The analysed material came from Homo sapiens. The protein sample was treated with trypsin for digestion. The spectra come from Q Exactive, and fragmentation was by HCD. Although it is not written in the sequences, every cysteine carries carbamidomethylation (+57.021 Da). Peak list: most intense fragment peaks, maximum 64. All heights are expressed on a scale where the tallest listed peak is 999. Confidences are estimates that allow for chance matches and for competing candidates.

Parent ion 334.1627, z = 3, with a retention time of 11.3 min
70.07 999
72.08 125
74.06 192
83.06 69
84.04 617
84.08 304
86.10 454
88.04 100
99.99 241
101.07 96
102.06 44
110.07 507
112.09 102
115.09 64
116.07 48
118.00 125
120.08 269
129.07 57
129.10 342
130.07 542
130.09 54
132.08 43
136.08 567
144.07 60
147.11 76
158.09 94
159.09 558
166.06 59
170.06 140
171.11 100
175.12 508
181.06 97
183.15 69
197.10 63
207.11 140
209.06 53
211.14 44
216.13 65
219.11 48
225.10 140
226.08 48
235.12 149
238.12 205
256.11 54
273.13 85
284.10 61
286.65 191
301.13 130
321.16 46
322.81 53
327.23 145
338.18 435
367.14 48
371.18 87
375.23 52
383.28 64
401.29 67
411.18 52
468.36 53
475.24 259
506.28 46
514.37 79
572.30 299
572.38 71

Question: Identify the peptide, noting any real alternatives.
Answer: QNWPHYR - 0.95

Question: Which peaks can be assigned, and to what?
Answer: 70.07 = imm(P), 84.04 = imm(Q-NH3), 136.08 = imm(Y), 159.09 = imm(W), 175.12 = y1, 110.07 = imm(H), 338.18 = y2, 572.30 = y4, 475.24 = y3, 238.12 = y3(2+), 286.65 = y4(2+), 235.12 = internal-PH, 225.10 = b2-H2O, 301.13 = internal-NW, 112.09 = imm(R-NH3), 101.07 = a1, 158.09 = y1-NH3, 371.18 = y5-NH3(2+), 273.13 = internal-NW-CO, 411.18 = b3-H2O, 226.08 = b2-NH3, 321.16 = y2-NH3

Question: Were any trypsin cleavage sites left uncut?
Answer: Zero.

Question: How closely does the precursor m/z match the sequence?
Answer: From the calculated m/z, 334.1631, an error of -1.2 ppm follows.

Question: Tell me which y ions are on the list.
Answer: y1, y2, y3 and y4.